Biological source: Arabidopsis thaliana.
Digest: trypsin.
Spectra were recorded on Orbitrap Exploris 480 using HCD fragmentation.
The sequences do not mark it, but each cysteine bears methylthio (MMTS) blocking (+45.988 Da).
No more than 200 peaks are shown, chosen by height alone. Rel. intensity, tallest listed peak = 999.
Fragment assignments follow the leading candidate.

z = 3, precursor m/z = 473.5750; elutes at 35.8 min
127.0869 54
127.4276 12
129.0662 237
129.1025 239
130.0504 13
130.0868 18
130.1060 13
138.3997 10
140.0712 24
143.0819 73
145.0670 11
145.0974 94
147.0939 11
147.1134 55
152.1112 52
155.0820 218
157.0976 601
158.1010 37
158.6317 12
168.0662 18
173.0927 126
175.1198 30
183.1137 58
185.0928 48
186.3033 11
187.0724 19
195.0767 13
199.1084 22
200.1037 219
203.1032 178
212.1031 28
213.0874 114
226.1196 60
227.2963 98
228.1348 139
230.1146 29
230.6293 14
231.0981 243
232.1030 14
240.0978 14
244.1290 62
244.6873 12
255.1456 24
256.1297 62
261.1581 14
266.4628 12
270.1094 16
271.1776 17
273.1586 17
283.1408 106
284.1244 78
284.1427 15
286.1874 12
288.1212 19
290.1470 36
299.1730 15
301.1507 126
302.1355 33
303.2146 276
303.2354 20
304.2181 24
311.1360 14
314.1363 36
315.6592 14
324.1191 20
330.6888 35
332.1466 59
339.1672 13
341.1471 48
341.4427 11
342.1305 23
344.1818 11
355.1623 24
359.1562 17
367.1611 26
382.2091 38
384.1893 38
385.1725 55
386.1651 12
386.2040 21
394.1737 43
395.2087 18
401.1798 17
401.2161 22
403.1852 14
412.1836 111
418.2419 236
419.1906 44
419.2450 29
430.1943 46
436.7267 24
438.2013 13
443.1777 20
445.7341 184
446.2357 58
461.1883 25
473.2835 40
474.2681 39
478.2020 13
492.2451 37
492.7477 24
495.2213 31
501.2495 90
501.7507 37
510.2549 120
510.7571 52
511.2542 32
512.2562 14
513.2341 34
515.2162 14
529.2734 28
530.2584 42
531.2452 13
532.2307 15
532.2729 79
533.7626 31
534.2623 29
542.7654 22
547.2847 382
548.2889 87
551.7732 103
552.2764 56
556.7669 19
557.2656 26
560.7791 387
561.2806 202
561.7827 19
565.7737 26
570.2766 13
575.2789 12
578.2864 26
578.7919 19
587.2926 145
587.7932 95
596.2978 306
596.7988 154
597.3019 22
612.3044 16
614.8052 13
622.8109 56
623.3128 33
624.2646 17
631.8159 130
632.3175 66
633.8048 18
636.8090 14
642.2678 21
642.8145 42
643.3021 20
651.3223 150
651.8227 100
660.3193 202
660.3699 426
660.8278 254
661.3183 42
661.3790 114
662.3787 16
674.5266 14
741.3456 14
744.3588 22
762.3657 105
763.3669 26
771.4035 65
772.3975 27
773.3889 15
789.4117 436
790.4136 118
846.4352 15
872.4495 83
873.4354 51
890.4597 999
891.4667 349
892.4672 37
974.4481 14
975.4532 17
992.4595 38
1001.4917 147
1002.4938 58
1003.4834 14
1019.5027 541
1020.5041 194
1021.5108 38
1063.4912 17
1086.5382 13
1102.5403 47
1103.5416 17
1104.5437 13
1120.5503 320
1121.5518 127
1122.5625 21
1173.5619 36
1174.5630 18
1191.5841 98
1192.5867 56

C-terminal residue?
Lysine, K.

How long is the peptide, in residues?
Peptide length = 13 residues.

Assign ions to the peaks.
int(GA) 129.0662
a2 129.1025
y1-NH3 130.0868
a2 13C 130.1060
int(AA) 143.0819
int(AT-CO) 145.0974
y1 147.1134
y2++ 152.1112
int(AT-H2O) 155.0820
b2 157.0976
b2 13C 158.1010
int(AT) 173.0927
int(GAA) 200.1037
int(TE-CO) 203.1032
int(TE-H2O) 213.0874
int(AAT-H2O) 226.1196
b3 228.1348
int(TE) 231.0981
int(TE) 13C 232.1030
int(AAT) 244.1290
a4 271.1776
int(ATE-H2O) 284.1244
y2-NH3 286.1874
b4 299.1730
int(GAAT) 301.1507
int(ATE) 302.1355
y2 303.2146
y2 13C 304.2181
int(TET-H2O) 314.1363
y5++ 330.6888
int(TET) 332.1466
int(TEL) 344.1818
b5-H2O 382.2091
y6-H2O++ 386.2040
y6++ 395.2087
int(EDR) 401.1798
y3-NH3 401.2161
int(ATET) 403.1852
y3 418.2419
y3 13C 419.2450
y7-H2O++ 436.7267
y7++ 445.7341
y7++ 13C 446.2357
int(TETE) 461.1883
y8-H2O++ 501.2495
y8-H2O++ 13C 501.7507
y8++ 510.2549
y8++ 13C 510.7571
y8++ 13C2 511.2542
y4-H2O 529.2734
y4-NH3 530.2584
y4 547.2847
y4 13C 548.2889
y9-H2O++ 551.7732
y9-H2O++ 13C 552.2764
y9++ 560.7791
y9++ 13C 561.2806
y9++ 13C2 561.7827
y10-H2O++ 587.2926
y10-H2O++ 13C 587.7932
y10++ 596.2978
y10++ 13C 596.7988
y10++ 13C2 597.3019
b7-H2O 612.3044
y11-H2O++ 622.8109
y11-H2O++ 13C 623.3128
y11++ 631.8159
y11++ 13C 632.3175
b12++ 636.8090
y12-H2O++ 651.3223
y12-H2O++ 13C 651.8227
y5 660.3699
y5 13C 661.3790
y5 13C2 662.3787
b8-H2O 741.3456
y6-H2O 771.4035
y6 789.4117
y6 13C 790.4136
y7-NH3 873.4354
y7 890.4597
y7 13C 891.4667
y7 13C2 892.4672
y8 1019.5027
y8 13C 1020.5041
y8 13C2 1021.5108
y9-H2O 1102.5403
y9-H2O 13C 1103.5416
y9-H2O 13C2 1104.5437
y9 1120.5503
y9 13C 1121.5518
y9 13C2 1122.5625
y10 1191.5841
y10 13C 1192.5867

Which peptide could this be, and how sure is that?
1. VGAATETELEDRK 0.99

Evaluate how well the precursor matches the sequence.
Theoretical m/z = 473.5756, thus error = -1.2 ppm.

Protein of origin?
Chaperonin 60 subunit alpha 1, chloroplastic (CPN60A1, P21238), residues 425 to 437; the same sequence is also encoded elsewhere (other genes: 1).

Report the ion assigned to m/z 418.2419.
That peak, m/z 418.2419, is y3: the last 3 residues (DRK), charge 1+.